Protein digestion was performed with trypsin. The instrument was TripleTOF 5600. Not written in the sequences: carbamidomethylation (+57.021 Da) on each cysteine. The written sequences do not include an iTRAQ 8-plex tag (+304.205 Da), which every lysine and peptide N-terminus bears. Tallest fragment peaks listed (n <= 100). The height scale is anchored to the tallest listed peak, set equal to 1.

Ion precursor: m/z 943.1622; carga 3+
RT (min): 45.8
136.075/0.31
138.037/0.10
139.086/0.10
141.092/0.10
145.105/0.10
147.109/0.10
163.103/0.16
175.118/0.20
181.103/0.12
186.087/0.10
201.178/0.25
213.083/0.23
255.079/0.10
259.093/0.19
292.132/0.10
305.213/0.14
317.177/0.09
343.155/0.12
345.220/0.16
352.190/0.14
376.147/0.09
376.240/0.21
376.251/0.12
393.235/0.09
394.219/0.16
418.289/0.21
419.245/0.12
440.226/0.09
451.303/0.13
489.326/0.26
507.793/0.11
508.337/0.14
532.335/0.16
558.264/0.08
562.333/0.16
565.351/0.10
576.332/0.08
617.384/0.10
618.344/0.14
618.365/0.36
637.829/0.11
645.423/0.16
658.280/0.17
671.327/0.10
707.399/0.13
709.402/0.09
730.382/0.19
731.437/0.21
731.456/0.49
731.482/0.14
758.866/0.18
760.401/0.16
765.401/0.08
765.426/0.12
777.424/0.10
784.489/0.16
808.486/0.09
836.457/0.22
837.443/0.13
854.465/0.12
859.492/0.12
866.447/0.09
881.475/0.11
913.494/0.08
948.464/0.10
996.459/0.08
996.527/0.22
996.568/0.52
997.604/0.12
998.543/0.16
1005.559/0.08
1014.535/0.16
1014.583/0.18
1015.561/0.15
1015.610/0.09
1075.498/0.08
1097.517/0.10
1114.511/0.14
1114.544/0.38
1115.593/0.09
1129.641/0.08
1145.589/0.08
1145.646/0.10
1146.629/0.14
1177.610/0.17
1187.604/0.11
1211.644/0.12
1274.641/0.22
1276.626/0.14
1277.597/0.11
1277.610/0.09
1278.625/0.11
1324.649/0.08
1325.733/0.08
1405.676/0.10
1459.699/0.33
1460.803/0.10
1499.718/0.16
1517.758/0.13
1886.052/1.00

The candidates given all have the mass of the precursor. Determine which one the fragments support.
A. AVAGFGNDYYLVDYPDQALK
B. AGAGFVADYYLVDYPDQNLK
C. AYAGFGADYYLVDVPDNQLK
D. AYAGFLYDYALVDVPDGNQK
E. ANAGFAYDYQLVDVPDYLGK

E

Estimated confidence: 0.99
Ion assignments: 136.075 [imm. Y], 305.213 [cleaved tag], 376.251 [b1], 508.337 [y2], 618.344 [b4], 765.426 [b5], 784.489 [y4], 836.457 [b6], 996.527 [y14^2+], 996.568 [y6], 1097.517 [b8-NH3], 1114.544 [b8], 1277.610 [b9], 1405.676 [b10]